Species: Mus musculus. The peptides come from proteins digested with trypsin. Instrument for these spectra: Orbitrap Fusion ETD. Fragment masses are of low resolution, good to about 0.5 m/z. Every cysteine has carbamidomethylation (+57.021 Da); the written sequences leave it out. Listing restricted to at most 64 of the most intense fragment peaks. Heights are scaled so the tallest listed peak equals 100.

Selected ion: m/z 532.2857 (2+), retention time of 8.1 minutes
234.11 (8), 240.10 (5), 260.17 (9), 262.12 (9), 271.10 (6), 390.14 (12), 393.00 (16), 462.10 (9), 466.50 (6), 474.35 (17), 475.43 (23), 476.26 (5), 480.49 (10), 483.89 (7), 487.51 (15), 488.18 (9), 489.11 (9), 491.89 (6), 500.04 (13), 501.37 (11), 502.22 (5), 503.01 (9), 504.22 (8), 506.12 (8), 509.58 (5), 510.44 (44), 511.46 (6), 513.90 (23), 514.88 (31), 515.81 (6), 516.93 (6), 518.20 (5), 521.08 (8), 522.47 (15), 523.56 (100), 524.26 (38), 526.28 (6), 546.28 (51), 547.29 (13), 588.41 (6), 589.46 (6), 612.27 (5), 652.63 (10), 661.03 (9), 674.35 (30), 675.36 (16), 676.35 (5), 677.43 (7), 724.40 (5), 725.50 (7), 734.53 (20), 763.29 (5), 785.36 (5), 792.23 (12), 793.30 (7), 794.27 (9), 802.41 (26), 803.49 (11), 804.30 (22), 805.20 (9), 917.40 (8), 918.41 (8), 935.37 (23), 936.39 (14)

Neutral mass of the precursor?
Applying (m/z − 1.00728) × 2 yields 1062.557 Da.

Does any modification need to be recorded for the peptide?
No, there is none to report.

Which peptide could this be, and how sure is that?
NFQKGQVSR (0.99)

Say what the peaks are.
ion	m/z
prec-H2O^2	523.56
y5	546.28
prec-NH3^2	524.26
y6	674.35
y7 or b7	802.41
y8^2	475.43
y6 13C	675.36
y5 13C	547.29
b3	390.14
y2 or b2	262.12
a2	234.11
b4	518.20

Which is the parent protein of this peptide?
Heme oxygenase 1 (Hmox1, P14901), residues 36 to 44.

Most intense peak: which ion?
m/z 523.56 is prec-H2O^2: the whole peptide after loss of water.

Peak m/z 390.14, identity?
Assignment for m/z 390.14: b3, i.e. the first 3 residues (NFQ), charge 1+.